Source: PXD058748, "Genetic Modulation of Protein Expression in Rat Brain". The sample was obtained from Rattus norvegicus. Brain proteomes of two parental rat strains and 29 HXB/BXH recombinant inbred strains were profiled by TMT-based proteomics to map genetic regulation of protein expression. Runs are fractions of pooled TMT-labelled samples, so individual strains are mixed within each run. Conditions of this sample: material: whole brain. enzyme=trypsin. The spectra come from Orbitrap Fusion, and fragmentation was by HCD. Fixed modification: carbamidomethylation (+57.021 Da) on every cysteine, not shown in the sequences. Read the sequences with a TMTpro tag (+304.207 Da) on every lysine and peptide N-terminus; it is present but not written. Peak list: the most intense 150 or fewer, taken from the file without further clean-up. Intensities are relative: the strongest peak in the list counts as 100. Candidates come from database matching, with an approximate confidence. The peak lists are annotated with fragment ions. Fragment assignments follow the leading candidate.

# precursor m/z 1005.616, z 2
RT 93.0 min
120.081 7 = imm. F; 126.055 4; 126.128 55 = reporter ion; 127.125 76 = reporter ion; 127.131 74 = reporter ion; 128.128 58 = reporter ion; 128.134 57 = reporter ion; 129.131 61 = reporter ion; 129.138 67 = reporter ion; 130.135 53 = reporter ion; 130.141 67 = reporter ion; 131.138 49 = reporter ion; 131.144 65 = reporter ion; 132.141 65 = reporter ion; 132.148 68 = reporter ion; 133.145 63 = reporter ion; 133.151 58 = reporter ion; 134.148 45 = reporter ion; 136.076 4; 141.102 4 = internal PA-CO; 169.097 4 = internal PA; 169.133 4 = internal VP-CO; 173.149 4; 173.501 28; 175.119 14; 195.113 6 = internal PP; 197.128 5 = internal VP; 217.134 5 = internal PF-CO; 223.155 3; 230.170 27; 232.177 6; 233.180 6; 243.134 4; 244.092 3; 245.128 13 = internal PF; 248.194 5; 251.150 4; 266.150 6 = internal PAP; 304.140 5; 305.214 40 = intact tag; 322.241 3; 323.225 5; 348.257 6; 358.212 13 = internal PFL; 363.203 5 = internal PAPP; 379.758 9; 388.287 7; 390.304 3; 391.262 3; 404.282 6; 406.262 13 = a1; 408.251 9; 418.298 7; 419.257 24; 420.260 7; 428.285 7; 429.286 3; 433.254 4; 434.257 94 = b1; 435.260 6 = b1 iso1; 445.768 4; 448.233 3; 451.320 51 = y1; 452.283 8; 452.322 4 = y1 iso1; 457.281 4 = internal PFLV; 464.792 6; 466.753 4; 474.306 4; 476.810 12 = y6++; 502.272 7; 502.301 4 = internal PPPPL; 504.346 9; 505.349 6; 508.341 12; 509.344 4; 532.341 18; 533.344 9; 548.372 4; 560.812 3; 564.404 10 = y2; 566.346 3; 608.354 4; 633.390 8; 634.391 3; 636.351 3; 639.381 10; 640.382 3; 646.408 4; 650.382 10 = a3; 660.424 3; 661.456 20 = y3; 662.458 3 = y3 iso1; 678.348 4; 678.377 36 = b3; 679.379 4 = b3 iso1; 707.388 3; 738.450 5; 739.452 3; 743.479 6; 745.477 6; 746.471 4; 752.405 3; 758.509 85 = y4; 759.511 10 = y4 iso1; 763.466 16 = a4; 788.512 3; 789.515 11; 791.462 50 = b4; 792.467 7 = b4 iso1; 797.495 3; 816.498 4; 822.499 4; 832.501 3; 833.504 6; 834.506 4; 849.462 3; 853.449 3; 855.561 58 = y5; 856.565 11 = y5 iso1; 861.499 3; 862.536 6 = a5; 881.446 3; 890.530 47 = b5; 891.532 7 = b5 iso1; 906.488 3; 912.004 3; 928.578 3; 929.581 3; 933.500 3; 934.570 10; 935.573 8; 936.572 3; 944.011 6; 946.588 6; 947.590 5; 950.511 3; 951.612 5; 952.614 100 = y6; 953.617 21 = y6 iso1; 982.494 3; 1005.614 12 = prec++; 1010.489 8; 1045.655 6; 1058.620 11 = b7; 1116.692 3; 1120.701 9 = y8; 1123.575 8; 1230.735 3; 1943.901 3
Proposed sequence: EPFLVPAPPPPLK (prob. 0.99)
Elemental formula: C86[13C]14H158N16[15N]4O22
Calculated monoisotopic mass: 2009.2211 Da
Matched intensity: 77%
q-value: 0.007
From protein: RNA methyltransferase (Mepce, G3V656)
Observed mass: 2009.217 Da
Residues whose order the peaks leave open: P2-F3, P6-A7